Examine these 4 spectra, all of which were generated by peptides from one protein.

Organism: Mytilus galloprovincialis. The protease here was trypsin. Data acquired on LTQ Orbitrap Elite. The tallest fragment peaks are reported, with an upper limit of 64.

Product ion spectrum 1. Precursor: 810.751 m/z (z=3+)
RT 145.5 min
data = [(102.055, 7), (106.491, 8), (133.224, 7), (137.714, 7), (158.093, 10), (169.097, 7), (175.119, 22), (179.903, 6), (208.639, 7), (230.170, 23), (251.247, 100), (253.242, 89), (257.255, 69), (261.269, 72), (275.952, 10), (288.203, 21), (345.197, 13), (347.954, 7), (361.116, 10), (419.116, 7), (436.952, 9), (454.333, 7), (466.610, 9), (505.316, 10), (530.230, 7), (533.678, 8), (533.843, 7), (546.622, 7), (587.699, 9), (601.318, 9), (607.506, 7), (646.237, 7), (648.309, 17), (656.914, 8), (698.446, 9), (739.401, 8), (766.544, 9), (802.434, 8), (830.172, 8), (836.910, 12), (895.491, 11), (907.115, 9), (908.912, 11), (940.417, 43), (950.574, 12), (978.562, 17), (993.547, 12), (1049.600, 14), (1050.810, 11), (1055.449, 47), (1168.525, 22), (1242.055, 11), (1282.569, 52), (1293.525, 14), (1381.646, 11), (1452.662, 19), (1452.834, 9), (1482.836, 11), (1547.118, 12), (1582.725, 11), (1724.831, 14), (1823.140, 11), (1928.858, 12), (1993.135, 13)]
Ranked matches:
1) (+229.16)-DK(+229.16)FEAVNIDEYC(+57.02)AELR (99%)
Peak labels: {"1282.569": "y10", "1055.449": "y8", "940.417": "y7", "230.170": "cleaved tag", "175.119": "y1", "1168.525": "y9", "288.203": "y2", "1452.662": "y12", "978.562": "b4", "648.309": "y5", "1049.600": "b5", "345.197": "b1", "950.574": "a4", "1381.646": "y11", "158.093": "y1-NH3", "361.116": "internal C(+57.02)AE", "102.055": "imm(E)"}

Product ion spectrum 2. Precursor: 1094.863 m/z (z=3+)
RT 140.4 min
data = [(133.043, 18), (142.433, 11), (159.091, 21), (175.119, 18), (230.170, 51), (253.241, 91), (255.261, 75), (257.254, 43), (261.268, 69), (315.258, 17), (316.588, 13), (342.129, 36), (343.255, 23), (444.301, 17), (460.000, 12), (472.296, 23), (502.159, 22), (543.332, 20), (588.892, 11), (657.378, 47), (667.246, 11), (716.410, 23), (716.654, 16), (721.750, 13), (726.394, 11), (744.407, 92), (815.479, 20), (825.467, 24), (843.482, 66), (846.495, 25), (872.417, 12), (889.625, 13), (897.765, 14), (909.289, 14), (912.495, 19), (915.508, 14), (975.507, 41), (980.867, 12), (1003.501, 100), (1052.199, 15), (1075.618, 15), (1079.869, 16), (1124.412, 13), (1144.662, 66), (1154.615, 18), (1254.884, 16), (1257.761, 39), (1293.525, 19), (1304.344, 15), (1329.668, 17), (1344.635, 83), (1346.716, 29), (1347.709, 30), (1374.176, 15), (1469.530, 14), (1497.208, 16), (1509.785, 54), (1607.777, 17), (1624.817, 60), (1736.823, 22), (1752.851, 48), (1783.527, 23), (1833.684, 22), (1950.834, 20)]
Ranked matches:
1) (+229.16)-IEANSVC(+57.02)PEDWQDYSDANINK(+229.16)AER (99%)
Peak labels: {"1003.501": "b7", "744.407": "b5", "1344.635": "b10", "843.482": "b6", "1144.662": "y8", "1624.817": "y12", "1509.785": "y11", "230.170": "cleaved tag", "1752.851": "y13", "657.378": "b4", "975.507": "a7", "342.129": "internal PED", "1347.709": "y10 13C", "1346.716": "y10", "846.495": "y5", "825.467": "b6-H2O", "716.410": "a5", "472.296": "b2", "343.255": "b1", "502.159": "internal C(+57.02)PED", "159.091": "imm(W)", "815.479": "a6", "543.332": "b3", "133.043": "imm(C(cam))", "175.119": "y1", "444.301": "a2", "315.258": "a1", "1607.777": "y12-NH3", "726.394": "b5-H2O"}

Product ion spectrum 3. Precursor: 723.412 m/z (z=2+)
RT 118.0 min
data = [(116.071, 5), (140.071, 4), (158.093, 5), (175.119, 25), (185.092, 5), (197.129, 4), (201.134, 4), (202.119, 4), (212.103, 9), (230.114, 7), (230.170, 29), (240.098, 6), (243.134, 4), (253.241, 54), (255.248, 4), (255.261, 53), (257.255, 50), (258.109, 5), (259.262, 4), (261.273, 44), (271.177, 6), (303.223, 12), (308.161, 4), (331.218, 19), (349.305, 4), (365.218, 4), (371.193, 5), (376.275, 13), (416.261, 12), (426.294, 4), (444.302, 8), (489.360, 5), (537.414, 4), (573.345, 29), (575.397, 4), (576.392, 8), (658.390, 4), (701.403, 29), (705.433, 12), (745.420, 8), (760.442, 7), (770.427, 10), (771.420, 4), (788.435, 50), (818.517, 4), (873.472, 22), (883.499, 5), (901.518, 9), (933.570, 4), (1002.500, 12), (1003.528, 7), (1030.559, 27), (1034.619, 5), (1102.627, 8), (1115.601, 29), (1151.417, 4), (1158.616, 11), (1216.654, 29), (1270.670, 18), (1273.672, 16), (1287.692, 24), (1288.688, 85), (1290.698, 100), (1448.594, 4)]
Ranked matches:
1) (+229.16)-TLEQSIEQIR (99%)
Peak labels: {"788.435": "b5", "230.170": "cleaved tag", "573.345": "b3", "1115.601": "y9", "701.403": "b4", "1030.559": "b7", "175.119": "y1", "873.472": "y7", "331.218": "b1", "416.261": "y3", "303.223": "a1", "1158.616": "b8", "770.427": "b5-H2O", "901.518": "b6", "745.420": "y6", "444.302": "b2", "760.442": "a5", "271.177": "y2-NH3", "371.193": "internal LEQ", "158.093": "y1-NH3", "658.390": "y5", "426.294": "b2-H2O"}

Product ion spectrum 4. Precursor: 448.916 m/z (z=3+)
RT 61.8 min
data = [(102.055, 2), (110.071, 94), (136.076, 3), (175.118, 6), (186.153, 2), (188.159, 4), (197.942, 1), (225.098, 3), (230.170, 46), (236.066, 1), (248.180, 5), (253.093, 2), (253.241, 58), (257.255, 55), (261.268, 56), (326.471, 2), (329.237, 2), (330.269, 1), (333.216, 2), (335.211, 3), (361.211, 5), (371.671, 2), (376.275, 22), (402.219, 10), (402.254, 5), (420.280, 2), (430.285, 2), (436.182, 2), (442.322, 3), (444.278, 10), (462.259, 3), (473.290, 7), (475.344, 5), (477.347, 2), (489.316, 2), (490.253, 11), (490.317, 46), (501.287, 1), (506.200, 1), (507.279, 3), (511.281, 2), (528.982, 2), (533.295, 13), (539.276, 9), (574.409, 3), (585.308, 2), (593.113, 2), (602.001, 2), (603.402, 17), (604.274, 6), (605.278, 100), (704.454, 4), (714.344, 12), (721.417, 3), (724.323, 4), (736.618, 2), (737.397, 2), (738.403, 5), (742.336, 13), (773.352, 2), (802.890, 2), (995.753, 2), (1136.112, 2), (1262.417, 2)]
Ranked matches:
1) (+229.16)-MEDHLNK(+229.16) (99%)
Peak labels: {"605.278": "b3", "110.071": "imm(H)", "230.170": "cleaved tag", "490.317": "y2", "376.275": "y1", "603.402": "y3", "742.336": "b4", "714.344": "a4", "490.253": "b2", "473.290": "y2-NH3", "361.211": "b1", "724.323": "b4-H2O", "462.259": "a2", "225.098": "internal DH-CO", "333.216": "a1", "371.671": "b4++", "102.055": "imm(E)", "253.093": "internal DH"}

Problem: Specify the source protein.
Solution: Tektin (MGAL_10B025588, A0A8B6GPN2).

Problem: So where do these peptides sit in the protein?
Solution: TLEQSIEQIR (153-162), DKFEAVNIDEYCAELR (177-192), IEANSVCPEDWQDYSDANINKAER (207-230), MEDHLNK (278-284).

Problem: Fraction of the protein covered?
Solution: The covered part amounts to 57 of 402 residues (14%).